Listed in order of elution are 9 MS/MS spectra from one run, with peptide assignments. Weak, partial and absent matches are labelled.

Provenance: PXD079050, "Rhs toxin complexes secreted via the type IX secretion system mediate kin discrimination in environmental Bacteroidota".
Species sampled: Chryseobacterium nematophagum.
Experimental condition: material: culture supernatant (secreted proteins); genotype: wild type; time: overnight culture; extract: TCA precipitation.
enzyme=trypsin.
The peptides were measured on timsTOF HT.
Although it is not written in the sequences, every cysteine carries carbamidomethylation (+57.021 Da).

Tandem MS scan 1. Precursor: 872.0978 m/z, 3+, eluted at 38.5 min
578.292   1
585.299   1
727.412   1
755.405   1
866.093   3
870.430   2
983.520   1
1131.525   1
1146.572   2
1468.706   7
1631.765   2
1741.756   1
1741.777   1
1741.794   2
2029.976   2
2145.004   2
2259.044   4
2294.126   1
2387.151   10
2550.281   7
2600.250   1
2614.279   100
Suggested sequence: NLKNDAVDIYPSQ[Deamidated]VKDM[Oxidation]MTISSK
Confidence: 45%
Close rivals: NLKNDAVDIYPSQ[Deamidated]VKDMM[Oxidation]TISSK (confidence 40%)
Localization is not certain.
Assignments for the leading candidate: y10 2+ = 578.292; b5 = 585.299; a7 = 727.412; b7 = 755.405; p-H2O 3+ = 866.093; b8 = 870.430; b9 = 983.520; b10 = 1146.572; y13 = 1468.706; y14 = 1631.765; y18 = 2029.976; y19 = 2145.004; y20 = 2259.044; b20 = 2294.126; y21 = 2387.151; p = 2614.279

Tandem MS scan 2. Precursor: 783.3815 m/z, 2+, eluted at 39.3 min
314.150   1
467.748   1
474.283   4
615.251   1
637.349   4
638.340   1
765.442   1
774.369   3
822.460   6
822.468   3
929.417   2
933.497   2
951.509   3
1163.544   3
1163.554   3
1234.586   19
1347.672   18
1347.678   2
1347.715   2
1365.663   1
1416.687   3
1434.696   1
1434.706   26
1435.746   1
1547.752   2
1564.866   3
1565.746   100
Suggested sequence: MSLADD[Dehydrated]EGKYWLR
Confidence: 45%
Close rivals: MSLAD[Dehydrated]DEGKYWLR (confidence 45%)
Localization is not certain.
Assignments for the leading candidate: b3-H2O = 314.150; y7-NH3 2+ = 467.748; y3 = 474.283; b6 = 615.251; y4 = 637.349; y5 = 765.442; p-H2O 2+ = 774.369; y6 = 822.460; b9 = 929.417; y7-H2O = 933.497; y7 = 951.509; y9 = 1163.544; y10 = 1234.586; y11 = 1347.672; y12-H2O = 1416.687; y12 = 1434.706; p = 1565.746

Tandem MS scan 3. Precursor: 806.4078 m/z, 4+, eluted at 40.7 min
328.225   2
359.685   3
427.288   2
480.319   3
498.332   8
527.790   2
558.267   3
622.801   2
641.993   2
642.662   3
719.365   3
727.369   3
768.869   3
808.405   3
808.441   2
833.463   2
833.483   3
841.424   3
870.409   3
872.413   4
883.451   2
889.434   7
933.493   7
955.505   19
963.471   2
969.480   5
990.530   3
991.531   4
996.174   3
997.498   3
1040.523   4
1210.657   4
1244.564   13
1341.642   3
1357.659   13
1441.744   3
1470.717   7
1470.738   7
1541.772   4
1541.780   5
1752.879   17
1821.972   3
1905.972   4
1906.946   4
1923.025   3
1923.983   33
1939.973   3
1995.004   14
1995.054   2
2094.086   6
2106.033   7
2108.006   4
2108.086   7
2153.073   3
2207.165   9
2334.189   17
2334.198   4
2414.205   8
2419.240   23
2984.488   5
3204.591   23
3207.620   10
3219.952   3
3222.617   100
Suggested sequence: HTHKVDGNPEEILAQNSYNELSQLQ[Deamidated]TKK
Confidence: 40%
Close rivals: HTHKVDGNPEEILAQNSYNELSQ[Deamidated]LQTKK (confidence 35%); HTHKVDGNPEEILAQ[Deamidated]NSYNELSQLQTKK (confidence 5%)
Localization is not certain.
Assignments for the leading candidate: b6 2+ = 359.685; b10 2+ = 558.267; y14 2+ = 841.424; b8 = 889.434; y16 2+ = 933.493; b11 = 1244.564; b12 = 1357.659; b13 = 1470.738; b14 = 1541.772; y15 = 1752.879; y18 = 2108.086; y20 = 2334.189; y26 = 2984.488; p = 3222.617

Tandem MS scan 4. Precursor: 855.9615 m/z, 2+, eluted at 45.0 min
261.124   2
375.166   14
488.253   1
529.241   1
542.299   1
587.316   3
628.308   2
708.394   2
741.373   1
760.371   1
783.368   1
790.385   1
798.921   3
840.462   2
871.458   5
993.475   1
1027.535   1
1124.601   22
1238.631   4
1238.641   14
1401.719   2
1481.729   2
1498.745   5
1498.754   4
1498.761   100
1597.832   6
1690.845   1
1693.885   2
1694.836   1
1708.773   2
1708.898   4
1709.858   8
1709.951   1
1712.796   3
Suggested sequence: IVPYNPGVYYQ[Deamidated]GIVK
Confidence: 90%
Assignments: internal PY = 261.124; internal PYN = 375.166; internal PYNPG = 529.241; b5 = 587.316; internal PYNPGV = 628.308; y6 = 708.394; y13-NH3 2+ = 741.373; b8 = 840.462; y7 = 871.458; y10 = 1124.601; y11 = 1238.641; y12 = 1401.719; y13-NH3 = 1481.729; y13 = 1498.761; y14 = 1597.832

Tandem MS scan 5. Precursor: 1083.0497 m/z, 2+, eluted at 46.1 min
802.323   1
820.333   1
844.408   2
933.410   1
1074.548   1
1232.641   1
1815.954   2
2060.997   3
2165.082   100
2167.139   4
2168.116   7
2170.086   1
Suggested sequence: FSDNENLIIKFPDAEGN[Deamidated]IK
Confidence: 40%
Assignments: b7-H2O = 802.323; b7 = 820.333; y8 = 844.408; p-NH3 2+ = 1074.548; y11 = 1232.641; y16 = 1815.954; p = 2165.082

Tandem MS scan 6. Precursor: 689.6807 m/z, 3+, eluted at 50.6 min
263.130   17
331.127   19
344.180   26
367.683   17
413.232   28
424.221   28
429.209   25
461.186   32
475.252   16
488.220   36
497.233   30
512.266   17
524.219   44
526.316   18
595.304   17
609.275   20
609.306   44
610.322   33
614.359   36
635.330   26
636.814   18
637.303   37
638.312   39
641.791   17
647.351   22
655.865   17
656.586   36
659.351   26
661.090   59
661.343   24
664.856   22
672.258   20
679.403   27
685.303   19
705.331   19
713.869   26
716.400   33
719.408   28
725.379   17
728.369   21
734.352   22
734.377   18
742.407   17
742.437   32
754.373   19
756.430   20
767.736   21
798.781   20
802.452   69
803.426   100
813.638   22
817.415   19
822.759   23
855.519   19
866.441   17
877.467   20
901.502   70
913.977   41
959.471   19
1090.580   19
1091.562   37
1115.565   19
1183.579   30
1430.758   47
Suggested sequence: unassigned

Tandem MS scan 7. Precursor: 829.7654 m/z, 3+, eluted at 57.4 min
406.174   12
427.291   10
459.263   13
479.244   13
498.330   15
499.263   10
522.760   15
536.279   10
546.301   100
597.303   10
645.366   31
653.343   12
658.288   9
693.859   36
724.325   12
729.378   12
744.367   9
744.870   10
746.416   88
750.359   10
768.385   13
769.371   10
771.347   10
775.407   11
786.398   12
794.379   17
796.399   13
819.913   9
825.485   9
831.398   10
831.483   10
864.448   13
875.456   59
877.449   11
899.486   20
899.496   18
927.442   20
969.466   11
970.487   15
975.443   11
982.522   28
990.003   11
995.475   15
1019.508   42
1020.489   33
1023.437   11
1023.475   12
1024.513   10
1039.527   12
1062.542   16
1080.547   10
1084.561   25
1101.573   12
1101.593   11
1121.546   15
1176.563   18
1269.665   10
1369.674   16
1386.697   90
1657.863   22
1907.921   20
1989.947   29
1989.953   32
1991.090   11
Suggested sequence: LSSVLN[Deamidated]GNLTTPLDWETVSNVAR
Confidence: 75%
Close rivals: LSSVLNGN[Deamidated]LTTPLDWETVSNVAR (confidence 15%)
Localization is not certain.
Assignments for the leading candidate: y4 = 459.263; y9-NH3 2+ = 522.760; y5 = 546.301; y6 = 645.366; y12 2+ = 693.859; y7-NH3 = 729.378; y13 2+ = 744.367; y13 2+ isotope = 744.870; y7 = 746.416; b8-H2O = 768.385; b8-NH3 = 769.371; b8 = 786.398; y8 = 875.456; b9 = 899.486; b10-H2O = 982.522; b11-NH3 = 1084.561; b11 = 1101.573; y10 = 1176.563; y12-NH3 = 1369.674; y12 = 1386.697

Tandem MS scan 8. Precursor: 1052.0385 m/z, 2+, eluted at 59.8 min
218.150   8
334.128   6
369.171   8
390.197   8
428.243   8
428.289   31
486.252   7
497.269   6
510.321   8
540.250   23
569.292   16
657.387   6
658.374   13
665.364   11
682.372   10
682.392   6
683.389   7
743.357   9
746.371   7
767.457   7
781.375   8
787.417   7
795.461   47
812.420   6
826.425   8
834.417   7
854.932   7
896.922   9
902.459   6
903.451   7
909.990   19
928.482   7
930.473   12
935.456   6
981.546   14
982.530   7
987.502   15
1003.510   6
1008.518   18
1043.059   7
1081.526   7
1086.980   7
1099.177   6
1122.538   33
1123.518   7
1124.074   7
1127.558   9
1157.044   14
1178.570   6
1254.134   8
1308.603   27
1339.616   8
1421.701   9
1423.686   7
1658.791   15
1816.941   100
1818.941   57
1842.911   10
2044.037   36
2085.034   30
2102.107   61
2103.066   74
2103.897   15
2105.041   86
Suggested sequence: DGIPVSLIWGYDQ[Deamidated]TQ[Deamidated]PIAK
Confidence: 99%
Assignments: y2 = 218.150; y4 = 428.289; b6 = 569.292; y6 = 658.374; b7 = 682.372; y7 = 787.417; b8 = 795.461; y8 = 902.459; b9 = 981.546; y10 = 1122.538; y11 = 1308.603; y12 = 1421.701; b15-NH3 = 1658.791; p = 2103.066

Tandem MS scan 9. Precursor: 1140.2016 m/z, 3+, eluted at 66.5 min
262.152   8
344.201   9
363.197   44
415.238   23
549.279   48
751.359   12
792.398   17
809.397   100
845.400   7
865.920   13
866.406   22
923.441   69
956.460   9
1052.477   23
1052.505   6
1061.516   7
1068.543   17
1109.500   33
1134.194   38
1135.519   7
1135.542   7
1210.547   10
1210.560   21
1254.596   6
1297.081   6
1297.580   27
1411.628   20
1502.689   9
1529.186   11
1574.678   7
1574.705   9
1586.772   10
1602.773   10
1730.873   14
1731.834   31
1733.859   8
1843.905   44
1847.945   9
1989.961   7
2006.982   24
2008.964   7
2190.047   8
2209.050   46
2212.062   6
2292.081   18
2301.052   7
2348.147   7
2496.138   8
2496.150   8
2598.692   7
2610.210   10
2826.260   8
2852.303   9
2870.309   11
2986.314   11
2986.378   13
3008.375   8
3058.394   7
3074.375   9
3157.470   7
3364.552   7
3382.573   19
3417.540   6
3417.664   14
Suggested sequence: VMLAPN[Deamidated]GGNTIADFTVELYNSTGENPYWTSR
Confidence: 80%
Close rivals: VMLAPNGGN[Deamidated]TIADFTVELYNSTGENPYWTSR (confidence 15%)
Localization is not certain.
Assignments for the leading candidate: y2 = 262.152; b3 = 344.201; y3 = 363.197; b4 = 415.238; y4 = 549.279; y6 = 809.397; y7 = 923.441; b10 = 956.460; y8 = 1052.477; b11-NH3 = 1052.505; y9 = 1109.500; p-H2O 3+ = 1134.194; y10 = 1210.547; y11 = 1297.580; y12 = 1411.628; y27 2+ = 1502.689; y28-H2O 2+ = 1529.186; y13 = 1574.678; b16 = 1602.773; b17 = 1731.834; b19-H2O = 1989.961; b21 = 2209.050; b22-H2O = 2292.081; b24 = 2496.150; b25 = 2610.210; b27-H2O = 2852.303; b27 = 2870.309; y27-H2O = 2986.378; y28-NH3 = 3058.394; b29 = 3157.470